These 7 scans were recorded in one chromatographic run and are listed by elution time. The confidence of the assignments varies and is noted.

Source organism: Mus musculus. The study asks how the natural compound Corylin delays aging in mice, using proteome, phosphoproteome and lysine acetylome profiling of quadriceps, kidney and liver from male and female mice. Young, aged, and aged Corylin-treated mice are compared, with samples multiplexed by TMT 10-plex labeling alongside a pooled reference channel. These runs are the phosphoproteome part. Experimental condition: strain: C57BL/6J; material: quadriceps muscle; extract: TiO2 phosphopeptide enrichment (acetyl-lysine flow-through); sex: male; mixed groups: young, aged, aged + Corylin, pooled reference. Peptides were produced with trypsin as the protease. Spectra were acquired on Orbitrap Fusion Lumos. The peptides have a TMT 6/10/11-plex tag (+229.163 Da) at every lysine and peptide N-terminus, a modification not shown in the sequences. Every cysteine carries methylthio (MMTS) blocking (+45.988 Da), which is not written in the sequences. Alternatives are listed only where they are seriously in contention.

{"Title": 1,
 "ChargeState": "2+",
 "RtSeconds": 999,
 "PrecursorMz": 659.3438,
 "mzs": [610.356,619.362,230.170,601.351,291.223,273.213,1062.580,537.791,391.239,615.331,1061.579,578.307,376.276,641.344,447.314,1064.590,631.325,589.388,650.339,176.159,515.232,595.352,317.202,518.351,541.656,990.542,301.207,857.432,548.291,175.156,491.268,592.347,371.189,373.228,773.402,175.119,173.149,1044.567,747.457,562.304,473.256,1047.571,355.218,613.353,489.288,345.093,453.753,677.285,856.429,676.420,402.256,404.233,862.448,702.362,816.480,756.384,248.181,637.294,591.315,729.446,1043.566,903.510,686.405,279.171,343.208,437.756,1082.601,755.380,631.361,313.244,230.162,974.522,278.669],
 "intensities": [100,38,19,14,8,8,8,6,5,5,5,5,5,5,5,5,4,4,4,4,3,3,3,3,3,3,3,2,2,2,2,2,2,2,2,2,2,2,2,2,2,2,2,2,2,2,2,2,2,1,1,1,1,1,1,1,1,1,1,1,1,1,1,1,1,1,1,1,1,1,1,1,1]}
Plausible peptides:
1. SSSAS[Phospho]AAAK, 95%
Order taken from the database: none
Peak assignments: 376.276 y_1; 447.314 y_2; 518.351 y_3; 589.388 y_4; 756.384 y_5; 317.202 b_1; 404.233 b_2; 491.268 b_3; 562.304 b_4; 729.446 y_6-H3PO4; 816.480 y_7-H3PO4; 903.510 y_8-H3PO4; 473.256 b_3-H2O; 631.325 b_5-H3PO4; 702.362 b_6-H3PO4; 773.402 b_7-H3PO4; 610.356 parent-H3PO4++; 650.339 parent-H2O++; 230.170 whole tag

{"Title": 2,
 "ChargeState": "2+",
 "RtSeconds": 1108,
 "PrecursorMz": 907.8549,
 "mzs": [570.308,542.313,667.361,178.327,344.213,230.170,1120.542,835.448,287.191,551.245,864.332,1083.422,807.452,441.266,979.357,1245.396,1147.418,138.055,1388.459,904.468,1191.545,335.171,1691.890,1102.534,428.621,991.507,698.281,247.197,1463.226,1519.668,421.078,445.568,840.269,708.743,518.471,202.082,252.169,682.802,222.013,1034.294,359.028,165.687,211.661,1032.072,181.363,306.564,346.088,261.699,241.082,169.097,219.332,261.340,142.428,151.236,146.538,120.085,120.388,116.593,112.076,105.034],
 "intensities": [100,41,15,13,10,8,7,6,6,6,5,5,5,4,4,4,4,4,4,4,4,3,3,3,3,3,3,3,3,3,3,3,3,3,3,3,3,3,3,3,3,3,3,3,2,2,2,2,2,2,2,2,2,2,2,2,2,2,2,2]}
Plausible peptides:
1. GGPEPPAS[Phospho]SEM[Oxidation]DDNS, 45%
2. GGPEPPASS[Phospho]EM[Oxidation]DDNS, 40%
3. GGPEPPASSEM[Oxidation]DDNS[Phospho], 15%
Positional isomers that this scan does not fully resolve.
Peak assignments, taking the likeliest candidate: 1245.396 y_11; 287.191 b_1; 344.213 b_2; 441.266 b_3; 570.308 b_4; 667.361 b_5; 835.448 b_7; 202.082 y_2-H2O; 1147.418 y_11-H3PO4; 904.468 b_8-H3PO4; 991.507 b_9-H3PO4; 1120.542 b_10-H3PO4; 542.313 a_4; 807.452 a_7; 169.097 internal PA; 230.170 whole tag

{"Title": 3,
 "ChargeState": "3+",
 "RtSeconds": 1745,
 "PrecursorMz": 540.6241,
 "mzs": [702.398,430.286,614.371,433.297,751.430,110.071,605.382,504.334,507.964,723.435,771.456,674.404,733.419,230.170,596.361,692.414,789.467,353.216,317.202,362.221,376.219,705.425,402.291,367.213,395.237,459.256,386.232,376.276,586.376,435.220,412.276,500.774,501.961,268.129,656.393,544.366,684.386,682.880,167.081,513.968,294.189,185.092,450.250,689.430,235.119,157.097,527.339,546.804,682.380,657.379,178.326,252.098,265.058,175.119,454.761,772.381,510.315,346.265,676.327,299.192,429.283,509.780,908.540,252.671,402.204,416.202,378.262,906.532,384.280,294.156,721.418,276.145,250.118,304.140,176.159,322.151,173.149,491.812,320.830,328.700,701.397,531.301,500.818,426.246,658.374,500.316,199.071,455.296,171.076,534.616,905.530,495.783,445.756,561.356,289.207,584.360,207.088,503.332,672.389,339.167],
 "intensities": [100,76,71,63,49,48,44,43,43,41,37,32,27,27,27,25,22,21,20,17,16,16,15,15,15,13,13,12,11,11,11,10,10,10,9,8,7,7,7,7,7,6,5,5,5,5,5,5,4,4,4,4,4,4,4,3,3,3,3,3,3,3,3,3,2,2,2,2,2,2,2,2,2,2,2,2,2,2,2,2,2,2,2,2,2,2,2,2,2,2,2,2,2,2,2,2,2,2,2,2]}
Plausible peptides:
1. SIPSHPS[Phospho]TAGK, 99%
Order taken from the database: none
Peak assignments: 376.276 y_1; 433.297 y_2; 504.334 y_3; 252.671 y_3++; 605.382 y_4; 772.381 y_5; 435.220 y_6++; 317.202 b_1; 430.286 b_2; 527.339 b_3; 614.371 b_4; 751.430 b_5; 376.219 b_5++; 294.189 y_4-H2O++; 674.404 y_5-H3PO4; 771.456 y_6-H3PO4; 386.232 y_6-H3PO4++; 454.761 y_7-H3PO4++; 546.804 y_9-H3PO4++; 412.276 b_2-H2O; 596.361 b_4-H2O; 733.419 b_5-H2O; 367.213 b_5-H2O++; 459.256 b_7-H3PO4++; 509.780 b_8-H3PO4++; 289.207 a_1; 402.291 a_2; 586.376 a_4; 723.435 a_5; 507.964 parent-H3PO4+++; 534.616 parent-H2O+++; 157.097 internal PS-CO; 167.081 internal PS-H2O; 185.092 internal PS; 235.119 internal HP; 265.058 internal PS[Phospho]; 304.140 internal PSH-H2O; 322.151 internal PSH; 110.071 Imm-H; 230.170 whole tag

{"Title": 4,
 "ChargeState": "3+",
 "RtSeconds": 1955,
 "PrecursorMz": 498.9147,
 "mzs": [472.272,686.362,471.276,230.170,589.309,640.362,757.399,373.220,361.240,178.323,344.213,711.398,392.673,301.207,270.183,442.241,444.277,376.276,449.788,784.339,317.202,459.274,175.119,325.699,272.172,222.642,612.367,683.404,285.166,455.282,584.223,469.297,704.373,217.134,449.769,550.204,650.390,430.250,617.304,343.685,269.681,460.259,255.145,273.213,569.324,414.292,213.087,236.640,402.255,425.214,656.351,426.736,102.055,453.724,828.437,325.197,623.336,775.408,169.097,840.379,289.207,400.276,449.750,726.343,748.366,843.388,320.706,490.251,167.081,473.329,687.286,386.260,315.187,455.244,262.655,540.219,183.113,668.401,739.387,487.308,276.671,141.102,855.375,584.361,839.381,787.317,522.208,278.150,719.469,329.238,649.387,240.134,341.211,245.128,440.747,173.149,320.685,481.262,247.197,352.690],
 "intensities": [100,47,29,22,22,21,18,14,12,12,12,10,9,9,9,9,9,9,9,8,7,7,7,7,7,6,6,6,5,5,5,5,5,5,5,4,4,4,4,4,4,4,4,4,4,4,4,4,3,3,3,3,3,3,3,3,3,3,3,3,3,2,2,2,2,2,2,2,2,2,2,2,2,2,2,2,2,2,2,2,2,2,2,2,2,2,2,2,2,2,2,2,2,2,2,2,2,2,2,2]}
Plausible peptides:
1. NQPAAPFS[Phospho]PTR, 90%
2. NQPAAPFS[Phospho]TPR, 5%
These differ by one swap of neighbours.
Order taken from the database: P9-T10
Peak assignments, taking the likeliest candidate: 175.119 y_1; 373.220 y_3; 540.219 y_4; 687.286 y_5; 784.339 y_6; 392.673 y_6++; 855.375 y_7; 344.213 b_1; 472.272 b_2; 569.324 b_3; 640.362 b_4; 711.398 b_5; 442.241 y_4-H3PO4; 522.208 y_4-H2O; 589.309 y_5-H3PO4; 686.362 y_6-H3PO4; 343.685 y_6-H3PO4++; 757.399 y_7-H3PO4; 828.437 y_8-H3PO4; 455.244 b_2-NH3; 623.336 b_4-NH3; 444.277 a_2; 612.367 a_4; 683.404 a_5; 141.102 internal PA-CO; 169.097 internal PA; 217.134 internal PF-CO; 240.134 internal PAA; 245.128 internal PF; 230.170 whole tag

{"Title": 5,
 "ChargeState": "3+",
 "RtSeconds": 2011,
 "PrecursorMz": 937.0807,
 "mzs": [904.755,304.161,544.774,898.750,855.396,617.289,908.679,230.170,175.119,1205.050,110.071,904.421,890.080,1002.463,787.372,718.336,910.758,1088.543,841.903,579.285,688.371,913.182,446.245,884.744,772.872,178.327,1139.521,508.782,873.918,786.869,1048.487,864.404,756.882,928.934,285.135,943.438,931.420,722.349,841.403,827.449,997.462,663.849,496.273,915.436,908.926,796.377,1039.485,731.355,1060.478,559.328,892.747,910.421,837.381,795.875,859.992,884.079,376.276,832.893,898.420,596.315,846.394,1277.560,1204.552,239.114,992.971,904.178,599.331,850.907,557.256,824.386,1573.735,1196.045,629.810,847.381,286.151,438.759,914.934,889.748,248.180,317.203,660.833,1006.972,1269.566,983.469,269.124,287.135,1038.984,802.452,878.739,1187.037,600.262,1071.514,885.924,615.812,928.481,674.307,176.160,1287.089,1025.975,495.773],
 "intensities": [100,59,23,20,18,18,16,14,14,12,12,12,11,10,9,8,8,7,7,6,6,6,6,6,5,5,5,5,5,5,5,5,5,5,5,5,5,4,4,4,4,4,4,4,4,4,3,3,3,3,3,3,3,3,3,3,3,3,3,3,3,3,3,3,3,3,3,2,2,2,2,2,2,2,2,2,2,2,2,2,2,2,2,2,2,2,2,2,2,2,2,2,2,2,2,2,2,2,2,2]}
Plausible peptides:
1. SELEREDS[Phospho]TANEHFHTPTDER, 95%
Order taken from the database: R5-D7, S8-E12, P17-D19
Peak assignments: 175.119 y_1; 304.161 y_2; 617.289 y_5; 718.336 y_6; 855.396 y_7; 1002.463 y_8; 1139.521 y_9; 317.203 b_1; 446.245 b_2; 559.328 b_3; 688.371 b_4; 1088.543 b_7; 544.774 b_7++; 286.151 y_2-H2O; 287.135 y_2-NH3; 600.262 y_5-NH3; 837.381 y_7-H2O; 827.449 b_5-NH3; 1071.514 b_7-NH3; 579.285 b_8-H3PO4++; 629.810 b_9-H3PO4++; 722.349 b_11-H3PO4++; 786.869 b_12-H3PO4++; 928.934 b_14-H3PO4++; 997.462 b_15-H3PO4++; 1204.552 b_19-H3PO4++; 904.421 parent-H3PO4+++; 239.114 internal HT; 285.135 internal HF; 110.071 Imm-H; 230.170 whole tag; 787.372 b_12-H3PO4++ isotope

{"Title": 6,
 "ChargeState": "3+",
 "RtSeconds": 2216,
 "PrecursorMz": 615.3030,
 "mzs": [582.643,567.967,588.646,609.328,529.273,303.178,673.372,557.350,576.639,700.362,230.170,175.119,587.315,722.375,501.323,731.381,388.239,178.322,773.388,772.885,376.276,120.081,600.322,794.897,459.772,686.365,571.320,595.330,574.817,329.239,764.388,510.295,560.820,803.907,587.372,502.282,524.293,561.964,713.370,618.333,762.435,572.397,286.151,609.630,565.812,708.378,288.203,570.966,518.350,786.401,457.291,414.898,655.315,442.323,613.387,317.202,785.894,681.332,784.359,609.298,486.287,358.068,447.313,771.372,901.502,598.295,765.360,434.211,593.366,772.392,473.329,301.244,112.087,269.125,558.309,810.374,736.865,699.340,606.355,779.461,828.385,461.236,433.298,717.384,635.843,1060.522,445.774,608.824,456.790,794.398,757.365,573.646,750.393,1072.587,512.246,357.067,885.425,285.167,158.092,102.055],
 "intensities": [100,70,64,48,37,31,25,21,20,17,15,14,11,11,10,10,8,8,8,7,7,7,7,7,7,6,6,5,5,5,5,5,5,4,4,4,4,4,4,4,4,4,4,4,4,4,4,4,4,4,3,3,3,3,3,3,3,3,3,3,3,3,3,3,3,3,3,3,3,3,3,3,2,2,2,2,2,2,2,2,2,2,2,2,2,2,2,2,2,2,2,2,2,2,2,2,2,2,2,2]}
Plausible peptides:
1. SALNFRETS[Phospho]PEQR, 98%
Order taken from the database: N4-F5, P10-E11
Peak assignments: 175.119 y_1; 303.178 y_2; 529.273 y_4; 317.202 b_1; 388.239 b_2; 501.323 b_3; 762.435 b_5; 459.772 b_6++; 524.293 b_7++; 574.817 b_8++; 158.092 y_1-NH3; 285.167 y_2-H2O; 286.151 y_2-NH3; 512.246 y_4-NH3; 598.295 y_5-H3PO4; 699.340 y_6-H3PO4; 828.385 y_7-H3PO4; 901.502 b_6-NH3; 565.812 b_8-H2O++; 609.328 b_9-H3PO4++; 722.375 b_11-H3PO4++; 786.401 b_12-H3PO4++; 473.329 a_3; 582.643 parent-H3PO4+++; 609.298 parent-H2O+++; 609.630 parent-NH3+++; 102.055 Imm-E; 112.087 Imm-R-NH3; 120.081 Imm-F; 230.170 whole tag

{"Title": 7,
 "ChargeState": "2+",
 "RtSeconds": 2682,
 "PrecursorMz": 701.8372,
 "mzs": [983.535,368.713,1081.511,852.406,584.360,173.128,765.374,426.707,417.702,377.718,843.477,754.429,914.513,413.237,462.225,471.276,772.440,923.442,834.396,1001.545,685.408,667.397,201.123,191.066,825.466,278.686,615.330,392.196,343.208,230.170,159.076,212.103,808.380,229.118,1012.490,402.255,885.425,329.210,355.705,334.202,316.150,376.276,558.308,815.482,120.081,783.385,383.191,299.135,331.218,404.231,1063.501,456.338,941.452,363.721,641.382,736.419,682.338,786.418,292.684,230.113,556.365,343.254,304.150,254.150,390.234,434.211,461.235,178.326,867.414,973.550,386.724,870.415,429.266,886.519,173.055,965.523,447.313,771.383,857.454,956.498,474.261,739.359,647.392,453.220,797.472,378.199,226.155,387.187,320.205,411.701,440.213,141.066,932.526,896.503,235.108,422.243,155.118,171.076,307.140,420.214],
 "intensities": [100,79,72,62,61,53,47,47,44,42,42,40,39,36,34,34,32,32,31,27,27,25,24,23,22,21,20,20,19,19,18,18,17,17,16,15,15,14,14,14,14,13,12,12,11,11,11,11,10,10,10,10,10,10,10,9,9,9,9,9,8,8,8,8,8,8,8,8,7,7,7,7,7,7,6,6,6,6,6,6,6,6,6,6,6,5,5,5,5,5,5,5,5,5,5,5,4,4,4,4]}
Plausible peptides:
1. TAS[Phospho]LTSAASIDG, 99%
Order taken from the database: S3-L4, D11-G12
Peak assignments: 191.066 y_2; 304.150 y_3; 331.218 b_1; 402.255 b_2; 682.338 b_4; 783.385 b_5; 870.415 b_6; 941.452 b_7; 1012.490 b_8; 173.055 y_2-H2O; 471.276 b_3-H3PO4; 584.360 b_4-H3PO4; 685.408 b_5-H3PO4; 765.374 b_5-H2O; 772.440 b_6-H3PO4; 852.406 b_6-H2O; 843.477 b_7-H3PO4; 923.442 b_7-H2O; 914.513 b_8-H3PO4; 1001.545 b_9-H3PO4; 1081.511 b_9-H2O; 212.103 internal SAA-H2O; 230.113 internal SAA; 316.150 internal SID; 387.187 internal ASID; 230.170 whole tag